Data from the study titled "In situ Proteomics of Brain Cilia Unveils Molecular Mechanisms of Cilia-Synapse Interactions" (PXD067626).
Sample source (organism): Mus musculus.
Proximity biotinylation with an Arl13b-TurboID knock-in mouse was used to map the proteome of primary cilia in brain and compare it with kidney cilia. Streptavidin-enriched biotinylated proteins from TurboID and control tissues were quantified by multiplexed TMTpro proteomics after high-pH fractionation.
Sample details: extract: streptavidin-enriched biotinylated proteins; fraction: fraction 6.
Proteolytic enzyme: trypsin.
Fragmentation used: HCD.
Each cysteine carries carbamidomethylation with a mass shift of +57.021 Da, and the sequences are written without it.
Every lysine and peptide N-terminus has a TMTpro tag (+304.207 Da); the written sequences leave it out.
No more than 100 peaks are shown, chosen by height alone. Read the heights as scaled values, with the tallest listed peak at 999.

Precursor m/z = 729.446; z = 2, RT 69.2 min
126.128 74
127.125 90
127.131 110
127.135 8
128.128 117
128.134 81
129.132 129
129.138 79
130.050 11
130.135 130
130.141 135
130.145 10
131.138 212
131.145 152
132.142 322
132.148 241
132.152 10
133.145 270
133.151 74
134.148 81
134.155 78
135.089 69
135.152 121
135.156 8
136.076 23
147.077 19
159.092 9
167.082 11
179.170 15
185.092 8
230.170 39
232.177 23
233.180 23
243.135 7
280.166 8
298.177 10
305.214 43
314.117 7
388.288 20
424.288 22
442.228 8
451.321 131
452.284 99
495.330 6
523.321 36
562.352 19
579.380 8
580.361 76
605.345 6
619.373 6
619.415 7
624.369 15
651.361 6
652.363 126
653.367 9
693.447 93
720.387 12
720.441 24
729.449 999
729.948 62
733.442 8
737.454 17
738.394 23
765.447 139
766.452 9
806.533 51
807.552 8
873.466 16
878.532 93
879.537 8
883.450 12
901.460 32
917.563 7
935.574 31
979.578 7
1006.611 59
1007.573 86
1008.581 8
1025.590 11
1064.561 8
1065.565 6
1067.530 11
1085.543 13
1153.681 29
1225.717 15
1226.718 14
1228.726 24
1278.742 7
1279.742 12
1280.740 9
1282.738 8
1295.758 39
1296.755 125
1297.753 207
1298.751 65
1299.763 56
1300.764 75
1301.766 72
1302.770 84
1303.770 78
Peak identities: y1+ +K at 451.321 | y2+ +E at 580.361 | y3+ +I at 693.447 | y4+ +I at 806.533 | y5+ +E at 935.574 | y6+ +A at 1006.611 | b1+ +F at 452.284 | b2+ +A at 523.321 | b3+ +E at 652.363 | b4+ +I at 765.447 | b5+ +I at 878.532 | b6+ +E at 1007.573 | y2-H2O+ at 562.352 | y5-H2O+ at 917.563 | a1+ at 424.288 | a2+ at 495.330 | a3+ at 624.369 | a4+ at 737.454 | a6+ at 979.578 | parent-H2O++ at 720.441 | parent++ at 729.449 | int(EI) at 243.135 | tag ion at 305.214 | reporter ion at 126.128 | reporter ion at 127.125 | reporter ion at 127.131 | reporter ion at 127.135 | reporter ion at 128.128 | reporter ion at 128.134 | reporter ion at 129.132 | reporter ion at 129.138 | reporter ion at 130.135 | reporter ion at 130.141 | reporter ion at 130.145 | reporter ion at 131.138 | reporter ion at 131.145 | reporter ion at 132.142 | reporter ion at 132.148 | reporter ion at 132.152 | reporter ion at 133.145 | reporter ion at 133.151 | reporter ion at 134.148 | reporter ion at 134.155 | reporter ion at 135.152 | reporter ion at 135.156 | b3+ M+1 at 653.367 | parent++ M+1 at 729.948 | b4+ M+1 at 766.452 | b5+ M+1 at 879.537 | b6+ M+1 at 1008.581
Matches:
1) FAEIIEK - confident, 99%
Mods: only the fixed ones
Matched intensity: 77%
Bonds covered: 6 of 6
Protein: Cytosol aminopeptidase (Lap3, Q9CPY7)
Residues: 215-221
Species: Mus musculus
Order not fixed by the main ion series: none